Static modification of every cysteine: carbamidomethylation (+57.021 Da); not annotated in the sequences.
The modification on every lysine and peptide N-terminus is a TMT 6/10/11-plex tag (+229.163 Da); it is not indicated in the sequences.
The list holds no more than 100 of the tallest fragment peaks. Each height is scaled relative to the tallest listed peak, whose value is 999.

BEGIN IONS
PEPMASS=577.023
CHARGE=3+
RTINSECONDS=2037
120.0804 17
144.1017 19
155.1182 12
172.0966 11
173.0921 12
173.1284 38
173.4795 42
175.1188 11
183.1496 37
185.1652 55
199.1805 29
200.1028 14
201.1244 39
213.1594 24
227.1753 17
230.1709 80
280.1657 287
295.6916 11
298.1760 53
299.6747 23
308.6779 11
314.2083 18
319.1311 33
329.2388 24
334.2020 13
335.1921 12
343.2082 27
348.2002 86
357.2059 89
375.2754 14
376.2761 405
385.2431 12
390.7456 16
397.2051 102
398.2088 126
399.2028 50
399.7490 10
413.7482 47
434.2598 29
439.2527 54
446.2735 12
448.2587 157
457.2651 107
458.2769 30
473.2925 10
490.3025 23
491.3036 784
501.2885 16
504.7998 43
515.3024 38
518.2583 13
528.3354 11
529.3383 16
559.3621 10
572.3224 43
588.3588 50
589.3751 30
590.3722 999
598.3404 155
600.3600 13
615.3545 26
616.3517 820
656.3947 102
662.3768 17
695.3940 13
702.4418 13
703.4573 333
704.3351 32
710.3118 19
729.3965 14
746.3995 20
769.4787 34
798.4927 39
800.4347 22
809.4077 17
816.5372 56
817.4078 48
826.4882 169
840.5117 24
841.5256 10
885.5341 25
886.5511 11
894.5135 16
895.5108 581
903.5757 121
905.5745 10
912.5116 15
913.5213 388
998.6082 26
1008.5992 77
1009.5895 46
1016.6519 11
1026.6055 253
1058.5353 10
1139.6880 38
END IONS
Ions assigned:
ion	m/z
y1	376.2761
y2	491.3036
y3	590.3722
y3^2	295.6916
y4	703.4573
y5	816.5372
y6	903.5757
y7	1016.6519
b1	329.2388
b2	458.2769
b3	515.3024
b4	616.3517
b6	826.4882
b7	913.5213
b8	1026.6055
b9	1139.6880
y2-H2O	473.2925
y6-NH3	886.5511
b4-H2O	598.3404
b5-H2O	695.3940
b7-H2O	895.5108
b8-H2O	1008.5992
a4	588.3588
a6	798.4927
a8	998.6082
IS-CO internal	173.1284
LV-CO internal	185.1652
LL-CO internal	199.1805
IS internal	201.1244
LV internal	213.1594
LL internal	227.1753
PIS-H2O internal	280.1657
PIS internal	298.1760
ISL internal	314.2083
intact tag	230.1709
Peptide candidates:
1. VEGTPISLLVDK - high, 99%
PTMs: only the fixed ones; Molecular formula: C73[13C]8H139N15[15N]2O23; Share of listed intensity explained: 76%; Observed mass: 1728.047 Da; Stretches of unproven order: none

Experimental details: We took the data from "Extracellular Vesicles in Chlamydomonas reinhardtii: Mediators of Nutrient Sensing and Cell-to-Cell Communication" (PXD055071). The analysed material came from Chlamydomonas reinhardtii. Recorded for this sample: material: extracellular vesicles from culture medium. For digestion, trypsin was used. Acquisition details: instrument Orbitrap Fusion, fragmentation HCD.